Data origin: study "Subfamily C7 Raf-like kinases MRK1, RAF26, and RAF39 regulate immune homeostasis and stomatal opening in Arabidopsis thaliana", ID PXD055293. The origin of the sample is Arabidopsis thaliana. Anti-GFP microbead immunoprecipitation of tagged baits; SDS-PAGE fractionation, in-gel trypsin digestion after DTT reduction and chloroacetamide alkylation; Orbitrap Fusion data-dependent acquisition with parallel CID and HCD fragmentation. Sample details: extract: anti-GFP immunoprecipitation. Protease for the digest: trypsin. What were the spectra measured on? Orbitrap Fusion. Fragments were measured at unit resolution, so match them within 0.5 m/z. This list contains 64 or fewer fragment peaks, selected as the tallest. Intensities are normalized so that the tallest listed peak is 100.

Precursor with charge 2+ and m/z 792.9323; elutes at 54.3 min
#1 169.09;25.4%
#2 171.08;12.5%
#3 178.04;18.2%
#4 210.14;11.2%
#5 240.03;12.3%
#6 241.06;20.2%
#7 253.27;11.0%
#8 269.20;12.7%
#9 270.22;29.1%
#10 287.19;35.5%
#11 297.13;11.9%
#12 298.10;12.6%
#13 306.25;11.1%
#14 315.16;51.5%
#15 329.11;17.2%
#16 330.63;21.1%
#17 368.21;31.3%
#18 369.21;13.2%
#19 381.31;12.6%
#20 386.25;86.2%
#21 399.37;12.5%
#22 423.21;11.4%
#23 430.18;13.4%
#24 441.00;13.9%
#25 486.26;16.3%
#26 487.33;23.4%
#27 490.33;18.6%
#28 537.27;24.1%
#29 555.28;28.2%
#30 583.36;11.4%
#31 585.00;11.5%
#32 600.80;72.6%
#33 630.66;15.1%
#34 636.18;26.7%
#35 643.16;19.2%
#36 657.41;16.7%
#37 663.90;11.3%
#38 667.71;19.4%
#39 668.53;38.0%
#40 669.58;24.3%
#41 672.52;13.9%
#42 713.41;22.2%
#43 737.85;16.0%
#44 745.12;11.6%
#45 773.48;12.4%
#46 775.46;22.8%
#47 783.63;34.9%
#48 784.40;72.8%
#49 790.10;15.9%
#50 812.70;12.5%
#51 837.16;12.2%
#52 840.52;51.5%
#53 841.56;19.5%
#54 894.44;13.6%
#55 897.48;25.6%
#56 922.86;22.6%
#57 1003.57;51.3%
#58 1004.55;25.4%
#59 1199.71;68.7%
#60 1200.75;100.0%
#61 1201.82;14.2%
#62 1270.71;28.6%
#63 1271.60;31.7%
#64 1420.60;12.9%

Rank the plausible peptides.
QWAPVYGDLPLGLR
Confidence in the match: 0.99

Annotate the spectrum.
{"y2-H2O": 270.22, "a2": 287.19, "b2-H2O": 297.13, "b2-NH3": 298.10, "b2": 315.16, "b3-H2O": 368.21, "b3": 386.25, "y5": 555.28, "y11^2+": 600.80, "y12^2+": 636.18, "y6": 668.53, "y7": 783.63, "y8": 840.52, "y8 iso1": 841.56, "y9": 1003.57, "y9 iso1": 1004.55, "y11": 1199.71, "y12": 1270.71}

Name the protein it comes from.
MACPF domain-containing protein NSL1 (NSL1, Q9SGN6), residues 345 to 358 (shared; other genes: 1).

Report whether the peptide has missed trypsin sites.
Count: 0.

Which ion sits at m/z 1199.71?
Peak m/z 1199.71 -> y11: the last 11 residues (PVYGDLPLGLR), charge 1+.